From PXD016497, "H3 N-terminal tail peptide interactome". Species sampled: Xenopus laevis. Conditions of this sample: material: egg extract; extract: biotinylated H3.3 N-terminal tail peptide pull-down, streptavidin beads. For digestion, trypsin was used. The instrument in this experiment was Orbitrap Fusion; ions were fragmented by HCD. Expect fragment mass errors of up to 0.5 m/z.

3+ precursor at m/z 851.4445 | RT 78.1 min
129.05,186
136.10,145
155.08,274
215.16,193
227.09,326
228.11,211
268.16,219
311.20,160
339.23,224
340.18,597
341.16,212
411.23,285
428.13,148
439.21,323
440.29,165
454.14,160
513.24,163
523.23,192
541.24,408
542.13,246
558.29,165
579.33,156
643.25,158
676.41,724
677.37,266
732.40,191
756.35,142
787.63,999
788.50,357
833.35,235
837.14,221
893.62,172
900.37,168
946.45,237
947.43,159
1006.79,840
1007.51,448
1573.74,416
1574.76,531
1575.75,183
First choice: ASDPGLPELVPIQDGYSHPPPIPR - highly likely
Chemical formula: C116H178N30O35
Error: +1.8 ppm
Backbone bonds with an ion: 8 of 23
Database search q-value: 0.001
Source protein: Multifunctional protein CAD (XELAEV_18028448mg, A0A974CX63)
Position in protein: 1881-1904
Organism: Xenopus laevis
Interpreted peaks: 136.10 immonium Y, 428.13 b_5, 513.24 a_6, 523.23 b_6-H2O, 541.24 b_6, 558.29 y_15^3, 579.33 y_5, 676.41 y_6, 677.37 y_6+i, 787.63 y_14^2, 837.14 y_15^2, 893.62 y_16^2, 900.37 y_8, 1006.79 y_18^2, 1573.74 y_14